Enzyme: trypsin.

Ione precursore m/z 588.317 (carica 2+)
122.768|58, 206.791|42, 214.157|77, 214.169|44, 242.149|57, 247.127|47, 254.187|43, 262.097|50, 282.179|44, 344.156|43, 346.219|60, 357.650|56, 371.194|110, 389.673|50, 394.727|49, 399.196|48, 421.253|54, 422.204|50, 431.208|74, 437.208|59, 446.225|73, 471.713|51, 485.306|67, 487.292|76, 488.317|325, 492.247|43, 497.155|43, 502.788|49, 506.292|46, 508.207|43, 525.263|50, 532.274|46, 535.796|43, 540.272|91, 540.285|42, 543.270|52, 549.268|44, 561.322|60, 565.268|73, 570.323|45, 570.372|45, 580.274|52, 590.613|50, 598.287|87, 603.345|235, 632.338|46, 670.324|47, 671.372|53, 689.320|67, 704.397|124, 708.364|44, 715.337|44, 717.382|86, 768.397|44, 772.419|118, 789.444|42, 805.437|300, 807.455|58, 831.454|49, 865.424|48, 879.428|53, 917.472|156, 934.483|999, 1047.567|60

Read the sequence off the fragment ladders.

A neutral mass of 1174.619 Da follows from the precursor at m/z 588.317 with charge 2+.

The y ladder begins at 19.018 (water plus a proton) and is read from the C-terminus:
y 488.317: +469.299 = a gap, not read here
y 603.345: +115.028 = D
y 704.397: +101.052 = T
y 805.437: +101.040 = T
y 934.483: +129.046 = E
y 1047.567: +113.084 = L/I
The whole peptide (MH+) lies 128.06 above the last y ion, matching A with the terminal +57.02

Reading from the N-terminal end, the b series starts at a proton (1.007):
b2 242.149: +241.142 = a gap that may be L/I + Q (this step gives no order)
b3 371.194: +129.045 = E

These singly charged ions give only part of the sequence: (cam)-ALETTD(469.299 Da). Leu and Ile weigh the same, so both are written L.

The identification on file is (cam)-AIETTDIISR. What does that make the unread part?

Gap 469.299 -> IISR (469.301)
Calculated mass 1174.619 Da; observed 1174.619 Da.

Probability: 85%
Marked peaks: {"y4": 488.317, "y5": 603.345, "y6": 704.397, "y7": 805.437, "y8": 934.483, "y9": 1047.567, "b2": 242.149, "b3": 371.194, "y8-NH3": 917.472, "a2": 214.157}